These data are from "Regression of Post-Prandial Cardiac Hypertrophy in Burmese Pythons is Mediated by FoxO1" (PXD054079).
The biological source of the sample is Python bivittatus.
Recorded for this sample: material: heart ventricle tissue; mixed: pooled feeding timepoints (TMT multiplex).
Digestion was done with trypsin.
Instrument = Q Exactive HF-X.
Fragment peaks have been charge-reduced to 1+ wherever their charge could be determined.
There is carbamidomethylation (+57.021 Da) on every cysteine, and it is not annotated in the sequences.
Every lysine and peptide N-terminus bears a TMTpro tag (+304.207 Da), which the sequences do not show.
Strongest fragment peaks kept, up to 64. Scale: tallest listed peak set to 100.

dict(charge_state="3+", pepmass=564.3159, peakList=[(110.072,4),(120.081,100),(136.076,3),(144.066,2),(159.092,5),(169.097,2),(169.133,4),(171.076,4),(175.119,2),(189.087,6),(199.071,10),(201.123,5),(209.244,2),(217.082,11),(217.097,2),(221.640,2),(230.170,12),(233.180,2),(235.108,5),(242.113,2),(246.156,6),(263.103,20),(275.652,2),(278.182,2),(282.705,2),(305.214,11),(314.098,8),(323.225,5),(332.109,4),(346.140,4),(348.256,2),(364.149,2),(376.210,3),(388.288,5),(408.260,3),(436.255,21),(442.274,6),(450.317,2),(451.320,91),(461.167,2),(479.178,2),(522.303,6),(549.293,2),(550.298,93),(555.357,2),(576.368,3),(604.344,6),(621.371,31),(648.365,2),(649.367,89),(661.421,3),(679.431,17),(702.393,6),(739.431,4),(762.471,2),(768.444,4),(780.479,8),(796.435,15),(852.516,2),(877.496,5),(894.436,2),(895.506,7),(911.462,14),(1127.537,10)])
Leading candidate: MNVFDTDLK
ID confidence: almost certain
Modified residues: only the fixed ones | Elemental formula: C63[13C]14H125N13[15N]4O22S | Theoretical neutral mass: 1689.9257 Da | Matched intensity: 84% | Bonds covered: 8 of 8 | Order taken from the database: none
Fragment ions: F immonium 120.081 | int. DT-CO 189.087 | int. DT-H2O 199.071 | int. DT 217.082 | int. FD-CO 235.108 | int. FD 263.103 | y2++ 282.705 | whole tag 305.214 | int. DTD-H2O 314.098 | int. DTD 332.109 | int. FDT-H2O 346.140 | int. FDT 364.149 | a1+ 408.260 | b1+ 436.255 | y1+ 451.320 | int. FDTD 479.178 | a2+ 522.303 | b2+ 550.298 | a3+ 621.371 | b3+ 649.367 | y3-H2O+ 661.421 | y3+ 679.431 | y4-H2O+ 762.471 | a4+ 768.444 | y4+ 780.479 | b4+ 796.435 | y5-H2O+ 877.496 | b5-NH3+ 894.436 | y5+ 895.506 | b5+ 911.462 | b7+ 1127.537